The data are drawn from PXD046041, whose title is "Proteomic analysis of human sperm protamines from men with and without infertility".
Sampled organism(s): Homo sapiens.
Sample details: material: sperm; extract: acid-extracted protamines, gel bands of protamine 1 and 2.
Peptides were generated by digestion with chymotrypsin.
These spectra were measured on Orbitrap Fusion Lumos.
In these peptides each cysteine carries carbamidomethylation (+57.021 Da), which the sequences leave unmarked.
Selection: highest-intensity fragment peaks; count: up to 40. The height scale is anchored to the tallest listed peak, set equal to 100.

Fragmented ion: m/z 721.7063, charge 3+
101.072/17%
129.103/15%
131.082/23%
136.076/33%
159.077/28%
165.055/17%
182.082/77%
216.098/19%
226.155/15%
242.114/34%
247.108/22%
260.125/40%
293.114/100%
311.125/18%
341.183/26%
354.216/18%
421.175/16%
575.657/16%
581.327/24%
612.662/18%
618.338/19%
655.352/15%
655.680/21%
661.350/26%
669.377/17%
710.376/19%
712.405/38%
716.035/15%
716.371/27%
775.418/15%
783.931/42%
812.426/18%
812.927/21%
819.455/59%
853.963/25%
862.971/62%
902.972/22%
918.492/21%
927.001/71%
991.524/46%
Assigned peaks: 293.114 [y2-H2O] | 182.082 [y1] | 927.001 [b20 2+] | 862.971 [b19 2+] | 819.455 [b18 2+] | 991.524 [b21 2+] | 783.931 [b17 2+] | 260.125 [b3] | 712.405 [b8] | 242.114 [b3-H2O] | 136.076 [immonium Y] | 159.077 [b2] | 716.371 [parent-NH3 3+ isotope] | 341.183 [b4-H2O] | 853.963 [b19-H2O 2+] | 131.082 [a2] | 902.972 [y18 2+] | 918.492 [b20-NH3 2+] | 216.098 [int. SQ] | 354.216 [int. GPKA] | 311.125 [y2] | 101.072 [immonium Q] | 669.377 [b15 2+] | 421.175 [y3-H2O] | 775.418 [b17-NH3 2+] | 226.155 [int. PK] | 716.035 [parent-NH3 3+]
What it could be:
  SATVGPKAPSGGKKATQASQEY 0.90
Modifications: none
Error: +0.1 ppm
Matched intensity: 79%
Backbone bonds with an ion: 10 of 21
From protein: Histone H2AX (H2AX, P16104)
Protein positions: 122-143
Order not shown by the fragments: S1-A2, G5-A8, P9-A15, T16-Q17